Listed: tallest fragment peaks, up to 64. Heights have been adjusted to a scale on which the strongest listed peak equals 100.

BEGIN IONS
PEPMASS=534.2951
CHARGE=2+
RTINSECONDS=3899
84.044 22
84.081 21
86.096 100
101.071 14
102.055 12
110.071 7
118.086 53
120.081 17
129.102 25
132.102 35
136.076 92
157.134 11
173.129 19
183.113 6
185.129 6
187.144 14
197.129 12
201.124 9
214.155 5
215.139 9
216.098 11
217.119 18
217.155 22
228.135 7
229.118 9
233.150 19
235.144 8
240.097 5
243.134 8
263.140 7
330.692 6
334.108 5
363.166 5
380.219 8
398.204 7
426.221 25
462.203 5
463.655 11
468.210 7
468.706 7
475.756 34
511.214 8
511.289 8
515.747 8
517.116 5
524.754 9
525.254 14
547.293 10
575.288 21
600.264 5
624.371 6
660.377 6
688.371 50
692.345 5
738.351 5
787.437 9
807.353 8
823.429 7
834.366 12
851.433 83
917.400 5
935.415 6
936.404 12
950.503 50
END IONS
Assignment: KADM(ox)IIYVV
Estimated confidence: 0.99
Modified residues: oxidation on M4
Chemical formula: C49H82N10O14S
Precursor mass error: +2.2 ppm
Matched intensity: 59%
Protein: Arginine--tRNA ligase, cytoplasmic (RARS1, P54136)
Protein positions: 400-408
Residues the ladder does not order: K1-M4
Assigned peaks: 84.081 K-NH3 immonium, 86.096 L/I immonium, 118.086 y1, 136.076 Y immonium, 183.113 b2-NH3, 217.155 y2, 235.144 internal YV-CO, 263.140 internal YV, 334.108 internal ADM(ox), 380.219 y3, 398.204 b4-CH4SO, 426.221 b7 2+, 462.203 b4, 475.756 b8 2+, 511.289 b5-CH4SO, 547.293 a5, 575.288 b5, 624.371 b6-CH4SO, 660.377 a6, 688.371 b6, 787.437 b7-CH4SO, 851.433 b7, 950.503 b8

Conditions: Species of origin: Homo sapiens. The sample: run type: fraction series; strain: SK-N-MC expressing HLA-A*02:01; material: cells; health: Ewing sarcoma; treatment: interferon gamma; dose: 100 IU/mL; time: 24 h; extract: HLA class I peptides (bb7.2 immunoprecipitation); fraction: 7. No protease was used to prepare these peptides. MS2 spectra: HCD, acquired on Orbitrap Fusion.